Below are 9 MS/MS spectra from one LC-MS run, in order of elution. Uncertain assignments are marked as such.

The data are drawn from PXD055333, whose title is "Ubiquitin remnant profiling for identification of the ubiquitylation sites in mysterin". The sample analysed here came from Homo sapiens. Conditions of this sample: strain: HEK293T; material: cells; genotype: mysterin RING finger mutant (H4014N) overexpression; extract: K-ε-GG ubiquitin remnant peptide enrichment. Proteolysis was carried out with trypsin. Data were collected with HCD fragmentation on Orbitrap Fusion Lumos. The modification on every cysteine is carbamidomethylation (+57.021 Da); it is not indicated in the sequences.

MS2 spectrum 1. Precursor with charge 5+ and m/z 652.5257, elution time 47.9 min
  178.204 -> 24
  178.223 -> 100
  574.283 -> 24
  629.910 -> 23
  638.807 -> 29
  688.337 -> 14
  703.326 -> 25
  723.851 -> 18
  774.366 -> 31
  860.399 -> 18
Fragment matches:
- y5, 574.283
- b11²⁺, 638.807
- b12²⁺, 688.337
- y6, 703.326
- b13²⁺, 723.851
- y7, 774.366
- b7, 860.399
Best hit: KESKEEETSIDVAGKPNEVTK(+114.04)AAESPDQK (tentative, 60%); alternatively KESKEEETSIDVAGK(+114.04)PNEVTKAAESPDQK (speculative, 30%)
Positional isomers that this scan does not fully resolve.

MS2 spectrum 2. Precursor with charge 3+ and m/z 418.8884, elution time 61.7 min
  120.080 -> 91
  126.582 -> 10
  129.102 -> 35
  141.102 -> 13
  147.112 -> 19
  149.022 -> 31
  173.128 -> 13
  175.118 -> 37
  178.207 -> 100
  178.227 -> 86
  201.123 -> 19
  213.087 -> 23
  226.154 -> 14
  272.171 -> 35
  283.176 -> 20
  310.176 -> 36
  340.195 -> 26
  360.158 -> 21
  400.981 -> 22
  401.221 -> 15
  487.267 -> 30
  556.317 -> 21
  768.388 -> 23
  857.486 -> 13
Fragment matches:
- imm F, 120.080
- y1-H2O, 129.102
- y1, 147.112
- y2, 310.176
- b2, 340.195
- b3, 487.267
- y4, 556.317
- y6, 768.388
Best hit: K(+114.04)PFPDFVYK (firm, 99%)
Intensity explained: 37%

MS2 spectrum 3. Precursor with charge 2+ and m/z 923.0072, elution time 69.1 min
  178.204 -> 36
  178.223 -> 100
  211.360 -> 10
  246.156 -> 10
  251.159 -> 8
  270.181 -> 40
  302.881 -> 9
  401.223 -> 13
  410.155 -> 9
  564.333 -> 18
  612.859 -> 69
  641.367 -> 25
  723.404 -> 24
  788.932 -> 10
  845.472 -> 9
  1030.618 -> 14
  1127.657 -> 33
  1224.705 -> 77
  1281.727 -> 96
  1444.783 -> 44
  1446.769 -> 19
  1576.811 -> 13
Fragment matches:
- y2, 246.156
- b3, 270.181
- b4, 401.223
- y10²⁺, 564.333
- y11²⁺, 612.859
- y12²⁺, 641.367
- y10, 1127.657
- y11, 1224.705
- y12, 1281.727
- y13, 1444.783
Best hit: GVLMYGPPGTGK(+114.04)TLLAR (good, 90%)
Intensity explained: 62%

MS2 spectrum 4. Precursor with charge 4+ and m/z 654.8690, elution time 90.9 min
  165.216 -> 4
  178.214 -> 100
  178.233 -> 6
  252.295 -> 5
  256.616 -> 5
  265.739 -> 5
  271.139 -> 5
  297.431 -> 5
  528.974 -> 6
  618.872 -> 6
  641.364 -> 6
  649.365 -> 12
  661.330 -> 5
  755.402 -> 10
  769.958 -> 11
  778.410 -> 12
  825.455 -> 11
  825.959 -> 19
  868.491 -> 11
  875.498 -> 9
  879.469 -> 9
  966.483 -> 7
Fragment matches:
- b10²⁺, 618.872
- b5, 641.364
- y5, 649.365
- b6, 755.402
- y6, 778.410
- y14²⁺, 825.455
- y14²⁺ iso1, 825.959
- b7, 868.491
- y7, 879.469
- y8, 966.483
Best hit: LK(+114.04)DLGNLVLRPFGLSTENFQIK (good, 90%)
Intensity explained: 38%

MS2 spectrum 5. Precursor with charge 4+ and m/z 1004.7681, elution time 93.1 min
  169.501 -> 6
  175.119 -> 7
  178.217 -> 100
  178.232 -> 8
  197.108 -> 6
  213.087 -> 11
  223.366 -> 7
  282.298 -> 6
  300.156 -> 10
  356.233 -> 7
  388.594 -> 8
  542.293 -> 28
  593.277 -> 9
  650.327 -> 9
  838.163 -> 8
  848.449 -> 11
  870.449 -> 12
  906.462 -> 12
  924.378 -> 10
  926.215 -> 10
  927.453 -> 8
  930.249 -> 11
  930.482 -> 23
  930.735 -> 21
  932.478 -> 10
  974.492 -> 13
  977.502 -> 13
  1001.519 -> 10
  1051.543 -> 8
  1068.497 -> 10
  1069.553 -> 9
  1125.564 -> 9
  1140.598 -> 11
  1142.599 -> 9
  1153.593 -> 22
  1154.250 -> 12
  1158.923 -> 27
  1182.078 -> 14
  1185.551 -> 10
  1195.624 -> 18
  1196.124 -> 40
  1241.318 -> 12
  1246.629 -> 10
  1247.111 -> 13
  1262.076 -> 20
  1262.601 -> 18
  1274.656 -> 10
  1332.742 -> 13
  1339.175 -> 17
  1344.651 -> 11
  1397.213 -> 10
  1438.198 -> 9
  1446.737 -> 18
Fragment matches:
- y1, 175.119
- b3, 300.156
- b4, 542.293
- y17²⁺, 870.449
- y9, 932.478
- y19²⁺, 974.492
- b9, 1125.564
- y33³⁺, 1158.923
- y23²⁺, 1195.624
- y23²⁺ iso1, 1196.124
- y25²⁺, 1274.656
- y26²⁺, 1339.175
Best hit: DAIK(+114.04)PNLMQTLEGTPVFVHAGPFANIAHGNSSIIADR (good, 90%)
Intensity explained: 27%

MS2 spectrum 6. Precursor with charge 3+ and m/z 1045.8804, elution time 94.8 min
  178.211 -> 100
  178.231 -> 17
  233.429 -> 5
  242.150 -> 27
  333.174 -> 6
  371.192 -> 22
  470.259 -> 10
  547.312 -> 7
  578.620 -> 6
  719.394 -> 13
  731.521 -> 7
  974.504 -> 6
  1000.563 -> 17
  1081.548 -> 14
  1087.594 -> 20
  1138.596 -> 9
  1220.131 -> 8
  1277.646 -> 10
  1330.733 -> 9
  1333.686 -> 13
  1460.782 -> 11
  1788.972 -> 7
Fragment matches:
- b2, 242.150
- y3, 333.174
- b3, 371.192
- b4, 470.259
- y5, 547.312
- y7, 719.394
- b8, 974.504
- y10, 1000.563
- y20²⁺, 1081.548
- y11, 1087.594
- y24²⁺, 1333.686
- y13, 1460.782
- y16, 1788.972
Best hit: LQEVLDYLTNSASLQMK(+114.04)SPAITATLEGK (good, 90%)
Intensity explained: 50%

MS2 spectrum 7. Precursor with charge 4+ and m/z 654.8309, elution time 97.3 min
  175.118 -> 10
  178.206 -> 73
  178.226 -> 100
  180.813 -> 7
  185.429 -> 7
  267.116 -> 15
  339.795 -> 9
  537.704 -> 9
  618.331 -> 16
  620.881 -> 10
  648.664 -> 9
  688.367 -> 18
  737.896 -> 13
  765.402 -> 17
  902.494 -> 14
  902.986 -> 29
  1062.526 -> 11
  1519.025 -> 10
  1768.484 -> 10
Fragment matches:
- y1, 175.118
- a2, 267.116
- y4, 618.331
- y11²⁺, 688.367
- y12²⁺, 737.896
- y14²⁺, 902.494
- y8, 1062.526
Best hit: MYEEFLSK(+114.04)VSILESLDKWER (good, 90%)
Intensity explained: 25%

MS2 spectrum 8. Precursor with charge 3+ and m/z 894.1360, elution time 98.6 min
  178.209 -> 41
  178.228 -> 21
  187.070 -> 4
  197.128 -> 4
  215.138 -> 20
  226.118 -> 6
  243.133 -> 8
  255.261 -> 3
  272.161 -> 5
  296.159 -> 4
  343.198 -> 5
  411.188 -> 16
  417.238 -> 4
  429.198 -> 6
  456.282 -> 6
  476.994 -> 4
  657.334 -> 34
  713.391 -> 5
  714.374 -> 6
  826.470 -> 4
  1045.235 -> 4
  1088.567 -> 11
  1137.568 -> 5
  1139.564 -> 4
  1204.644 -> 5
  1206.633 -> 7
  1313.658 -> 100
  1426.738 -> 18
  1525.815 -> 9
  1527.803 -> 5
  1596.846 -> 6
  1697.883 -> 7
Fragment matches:
- AD internal, 187.070
- a2, 215.138
- PQ internal, 226.118
- b2, 243.133
- TAV internal, 272.161
- b3-H2O, 296.159
- ATAV internal, 343.198
- b4-H2O, 411.188
- y3, 417.238
- b4, 429.198
- y9²⁺, 657.334
- b12-H2O, 1137.568
- y9, 1313.658
- y10, 1426.738
- y11, 1525.815
- y12, 1596.846
- y13, 1697.883
Best hit: EIADLGEALATAVIPQWQK(+114.04)DELR (good, 90%)
Intensity explained: 66%

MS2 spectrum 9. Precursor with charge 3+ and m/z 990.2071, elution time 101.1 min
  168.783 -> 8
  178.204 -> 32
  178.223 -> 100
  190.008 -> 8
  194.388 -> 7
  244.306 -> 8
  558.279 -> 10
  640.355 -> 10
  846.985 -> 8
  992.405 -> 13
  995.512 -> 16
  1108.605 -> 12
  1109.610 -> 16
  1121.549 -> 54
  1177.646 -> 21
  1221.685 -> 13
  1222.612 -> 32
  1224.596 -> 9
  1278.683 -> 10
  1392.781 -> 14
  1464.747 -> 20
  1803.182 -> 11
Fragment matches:
- b10, 995.512
- b11, 1108.605
- b11 iso1, 1109.610
- y10, 1121.549
- b12, 1221.685
- y11, 1222.612
- b13, 1278.683
- y12, 1464.747
Best hit: SALSGHLETVILGLLK(+114.04)TPAQYDASELK (good, 90%)
Intensity explained: 40%